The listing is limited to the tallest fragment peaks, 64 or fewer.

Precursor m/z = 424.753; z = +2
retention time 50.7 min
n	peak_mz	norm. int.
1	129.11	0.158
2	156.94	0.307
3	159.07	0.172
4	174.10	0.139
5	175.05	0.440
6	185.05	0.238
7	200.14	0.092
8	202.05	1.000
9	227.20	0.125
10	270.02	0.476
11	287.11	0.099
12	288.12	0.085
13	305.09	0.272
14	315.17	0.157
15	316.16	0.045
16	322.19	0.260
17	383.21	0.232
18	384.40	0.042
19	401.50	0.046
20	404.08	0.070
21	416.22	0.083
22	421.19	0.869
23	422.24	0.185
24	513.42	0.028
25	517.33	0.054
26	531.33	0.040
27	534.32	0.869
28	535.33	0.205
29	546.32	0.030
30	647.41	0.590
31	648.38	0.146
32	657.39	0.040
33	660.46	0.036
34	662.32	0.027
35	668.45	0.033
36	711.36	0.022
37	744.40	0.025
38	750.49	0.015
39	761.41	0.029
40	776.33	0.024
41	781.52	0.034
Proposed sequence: SNLLVFR
Reliability: high, 99%
PTMs: none; Molecular formula: C39H65N11O10; Calculated mass: 847.4916 Da; Share of listed intensity explained: 72%; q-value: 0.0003; From protein: Tyrosine-protein kinase JAK2 (Jak2, Q62120); Species: Mus musculus; Measured neutral mass: 847.491 Da; Order not shown by the fragments: none
Assigned peaks: 175.05 -> y1, 322.19 -> y2, 421.19 -> y3, 534.32 -> y4, 647.41 -> y5, 761.41 -> y6, 202.05 -> b2, 315.17 -> b3, 305.09 -> y2-NH3, 517.33 -> y4-NH3, 744.40 -> y6-NH3, 185.05 -> b2-NH3, 657.39 -> b6-NH3, 174.10 -> a2, 287.11 -> a3, 422.24 -> y3 13C, 535.33 -> y4 13C, 648.38 -> y5 13C

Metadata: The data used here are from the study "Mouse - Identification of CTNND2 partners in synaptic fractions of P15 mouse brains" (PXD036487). Derived from Mus musculus. Sample details: strain: Swiss; material: brain synaptic membrane fraction; time: postnatal day 15. The digesting enzyme was trypsin. Acquisition: HCD on Orbitrap Fusion. The fragment scans are low resolution (about ±0.5 m/z).